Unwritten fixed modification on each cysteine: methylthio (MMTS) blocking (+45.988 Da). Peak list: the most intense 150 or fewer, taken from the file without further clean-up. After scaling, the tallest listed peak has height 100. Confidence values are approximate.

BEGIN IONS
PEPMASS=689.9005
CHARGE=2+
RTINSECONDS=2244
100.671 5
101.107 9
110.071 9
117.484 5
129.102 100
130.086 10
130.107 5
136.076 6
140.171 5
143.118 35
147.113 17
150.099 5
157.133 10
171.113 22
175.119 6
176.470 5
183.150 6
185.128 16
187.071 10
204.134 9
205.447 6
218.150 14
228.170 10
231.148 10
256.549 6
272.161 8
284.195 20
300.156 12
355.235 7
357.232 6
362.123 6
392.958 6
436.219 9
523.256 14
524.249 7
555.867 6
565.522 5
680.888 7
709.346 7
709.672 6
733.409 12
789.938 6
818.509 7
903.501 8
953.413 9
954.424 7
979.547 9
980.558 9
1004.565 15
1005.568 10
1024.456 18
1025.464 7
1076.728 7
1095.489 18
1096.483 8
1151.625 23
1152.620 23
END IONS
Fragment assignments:
  147.113 y1
  218.150 y2
  733.409 y7
  1004.565 y10
  1151.625 y11
  228.170 b2
  129.102 y1-H2O
  130.086 y1-NH3
  357.232 b3-H2O
  101.107 a1
  680.888 parent-H2O(2+)
  272.161 int TGI
  130.107 y1-H2O isotope
  1005.568 y10 isotope
  1152.620 y11 isotope
Putative peptide: KVFTGIVSDTIAK, 0.99
Modified residues: none
Cleavages seen: 5 of 12
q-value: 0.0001
Source protein: LOW QUALITY PROTEIN: apolipophorins-like (LOC103505251, A0A3Q0IJI9)
Location: 3069-3081
Taxon: Diaphorina citri
Neutral mass: 1377.786 Da

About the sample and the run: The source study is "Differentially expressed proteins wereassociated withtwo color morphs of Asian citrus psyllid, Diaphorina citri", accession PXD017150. Source species: Diaphorina citri. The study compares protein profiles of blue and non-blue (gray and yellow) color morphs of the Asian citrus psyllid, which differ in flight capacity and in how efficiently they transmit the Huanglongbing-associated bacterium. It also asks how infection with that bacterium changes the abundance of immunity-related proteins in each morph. Proteins were digested with trypsin. Instrument of acquisition: Q Exactive.